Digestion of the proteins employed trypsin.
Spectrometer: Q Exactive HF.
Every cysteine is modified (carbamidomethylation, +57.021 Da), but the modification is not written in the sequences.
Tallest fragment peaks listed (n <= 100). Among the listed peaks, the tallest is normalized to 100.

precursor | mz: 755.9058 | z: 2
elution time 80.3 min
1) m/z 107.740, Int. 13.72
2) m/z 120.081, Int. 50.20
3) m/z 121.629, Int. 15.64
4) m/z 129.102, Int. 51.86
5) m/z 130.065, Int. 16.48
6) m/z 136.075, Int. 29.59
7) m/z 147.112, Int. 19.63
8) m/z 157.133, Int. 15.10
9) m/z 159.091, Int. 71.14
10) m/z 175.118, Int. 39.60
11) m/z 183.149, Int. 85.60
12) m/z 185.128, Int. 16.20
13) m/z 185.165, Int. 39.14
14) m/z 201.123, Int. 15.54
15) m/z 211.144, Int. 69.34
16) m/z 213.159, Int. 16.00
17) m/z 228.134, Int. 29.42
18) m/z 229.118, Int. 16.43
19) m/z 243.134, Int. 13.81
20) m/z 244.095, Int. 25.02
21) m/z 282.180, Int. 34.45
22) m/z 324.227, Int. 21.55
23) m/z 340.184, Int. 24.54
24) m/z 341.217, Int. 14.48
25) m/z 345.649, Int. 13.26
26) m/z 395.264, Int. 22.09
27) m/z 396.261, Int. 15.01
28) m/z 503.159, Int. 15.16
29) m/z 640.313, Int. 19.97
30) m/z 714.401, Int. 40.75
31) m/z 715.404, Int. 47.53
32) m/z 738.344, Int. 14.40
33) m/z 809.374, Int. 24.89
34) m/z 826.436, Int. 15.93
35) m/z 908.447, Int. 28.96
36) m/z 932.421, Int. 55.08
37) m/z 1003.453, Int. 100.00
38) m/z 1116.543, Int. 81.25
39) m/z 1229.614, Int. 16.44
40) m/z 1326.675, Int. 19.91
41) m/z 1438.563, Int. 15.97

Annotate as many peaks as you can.
y1 +R 175.118
y5 640.313
y7 +YE 932.421
y8 +A 1003.453
y9 +L 1116.543
y10 +L 1229.614
y11 +P 1326.675
b2 +IA 185.128
b3 +P 282.180
b4 +L 395.264
a2 157.133
PLL internal 324.227
imm F 120.081
imm Y 136.075

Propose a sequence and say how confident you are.
- IAPLLAYENGFFR - confident

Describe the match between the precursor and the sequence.
By calculation the m/z is 755.9063, which means an error of -0.6 ppm.

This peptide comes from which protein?
Ubiquitin-like modifier-activating enzyme ATG7 (ASPBRDRAFT_37663, A0A1L9UUR2), residues 237 to 249.